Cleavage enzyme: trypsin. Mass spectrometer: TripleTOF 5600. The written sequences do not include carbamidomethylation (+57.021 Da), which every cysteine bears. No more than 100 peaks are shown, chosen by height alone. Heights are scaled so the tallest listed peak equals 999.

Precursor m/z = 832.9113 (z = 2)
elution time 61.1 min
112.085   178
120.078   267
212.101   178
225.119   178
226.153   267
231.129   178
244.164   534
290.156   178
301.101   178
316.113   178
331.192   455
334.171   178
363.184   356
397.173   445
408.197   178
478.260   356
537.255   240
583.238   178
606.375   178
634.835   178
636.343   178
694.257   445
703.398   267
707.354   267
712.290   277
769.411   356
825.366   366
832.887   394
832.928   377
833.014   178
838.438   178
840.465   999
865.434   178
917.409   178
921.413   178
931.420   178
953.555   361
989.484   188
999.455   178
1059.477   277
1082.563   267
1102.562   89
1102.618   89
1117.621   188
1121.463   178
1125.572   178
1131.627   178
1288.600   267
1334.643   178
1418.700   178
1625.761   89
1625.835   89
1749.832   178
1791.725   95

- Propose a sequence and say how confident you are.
  #1 (pyro)-QIGDGEEIAYKFSPK	0.99

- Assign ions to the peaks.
  244.164 is y2, 331.192 is y3, 478.260 is y4, 606.375 is y5, 769.411 is y6, 840.465 is y7, 953.555 is y8, 634.835 is y11^2+, 225.119 is b2, 397.173 is b4, 583.238 is b6, 712.290 is b7, 825.366 is b8, 1059.477 is b10, 1334.643 is b12, 694.257 is b7-18, 316.113 is GEE internal, 120.078 is immonium F